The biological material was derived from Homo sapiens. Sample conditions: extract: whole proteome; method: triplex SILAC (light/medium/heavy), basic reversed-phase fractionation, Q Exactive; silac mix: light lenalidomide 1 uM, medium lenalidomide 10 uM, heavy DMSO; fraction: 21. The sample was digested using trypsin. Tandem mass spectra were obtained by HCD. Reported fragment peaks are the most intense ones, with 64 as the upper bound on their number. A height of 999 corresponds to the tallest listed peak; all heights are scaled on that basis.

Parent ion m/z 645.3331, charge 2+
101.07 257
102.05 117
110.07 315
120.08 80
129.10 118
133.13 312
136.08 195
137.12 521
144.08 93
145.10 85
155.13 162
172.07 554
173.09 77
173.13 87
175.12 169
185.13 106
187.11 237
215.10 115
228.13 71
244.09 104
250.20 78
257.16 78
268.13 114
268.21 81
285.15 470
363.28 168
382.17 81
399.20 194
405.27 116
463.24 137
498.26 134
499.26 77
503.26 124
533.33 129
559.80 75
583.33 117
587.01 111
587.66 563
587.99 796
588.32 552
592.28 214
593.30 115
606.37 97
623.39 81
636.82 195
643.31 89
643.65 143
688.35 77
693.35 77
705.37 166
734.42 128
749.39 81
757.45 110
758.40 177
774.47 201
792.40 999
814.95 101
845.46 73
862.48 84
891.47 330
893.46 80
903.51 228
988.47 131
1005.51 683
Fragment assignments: 102.05 is immonium E | 144.08 is a2 | 172.07 is b2 | 175.12 is y1 | 187.11 is internal VS | 228.13 is internal LN | 257.16 is a3 | 268.13 is b3-17 | 285.15 is b3 | 382.17 is b4-17 | 399.20 is b4 | 463.24 is y3 | 498.26 is b5 | 503.26 is y8(2+) | 559.80 is y9(2+) | 592.28 is y4 | 636.82 is p-17(2+) | 705.37 is y5 | 792.40 is y6 | 891.47 is y7 | 988.47 is y8-17 | 1005.51 is y8
Peptide call: NGLNVSIEC[Carbamidomethyl]KR (firm)
Modified residues: carbamidomethylation on C9; Molecular formula: C52H92N18O18S; Monoisotopic mass: 1288.6558 Da; Precursor error: -3.2 ppm; Protein match: N-alpha-acetyltransferase 40 (NAA40, Q86UY6); Position in protein: 51-61; Organism: Homo sapiens; Neutral mass: 1288.652 Da